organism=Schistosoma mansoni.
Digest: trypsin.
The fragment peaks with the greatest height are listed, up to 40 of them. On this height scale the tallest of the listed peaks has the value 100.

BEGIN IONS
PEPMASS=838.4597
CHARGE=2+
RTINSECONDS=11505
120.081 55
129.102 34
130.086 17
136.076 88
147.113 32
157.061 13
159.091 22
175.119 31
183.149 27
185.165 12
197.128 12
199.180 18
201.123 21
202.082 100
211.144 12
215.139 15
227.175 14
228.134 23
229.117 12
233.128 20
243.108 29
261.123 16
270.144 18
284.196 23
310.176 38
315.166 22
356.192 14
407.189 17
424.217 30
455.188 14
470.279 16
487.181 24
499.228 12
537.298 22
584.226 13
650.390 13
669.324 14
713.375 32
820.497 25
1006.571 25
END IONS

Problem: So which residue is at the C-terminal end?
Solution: Lysine [K].

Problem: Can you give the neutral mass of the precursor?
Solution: Mass (neutral) 1674.905 Da, computed as (m/z − 1.00728) × 2.

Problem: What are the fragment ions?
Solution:
147.113: y1 +K
310.176: y2 +Y
424.217: y3 +N
537.298: y4 +I
650.390: y5 +L
820.497: y7 +GL
1006.571: y8 +W
202.082: b2 +SN
315.166: b3 +I
129.102: y1-H2O
130.086: y1-NH3
407.189: y3-NH3
199.180: internal LL-CO
227.175: internal LL
228.134: internal NI
243.108: internal NQ
284.196: internal GLL
356.192: internal INQ
470.279: internal LWGL
136.076: immonium Y
159.091: immonium W

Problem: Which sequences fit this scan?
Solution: SNINQLWGLLINYK
Assignment confidence: 99%

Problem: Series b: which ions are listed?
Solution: b2 and b3.

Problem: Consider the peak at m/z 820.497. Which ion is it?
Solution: What appears at m/z 820.497 is y7, namely the last 7 residues (GLLINYK), charge 1+.

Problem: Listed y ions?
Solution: y1, y2, y3, y4, y5, y7 and y8.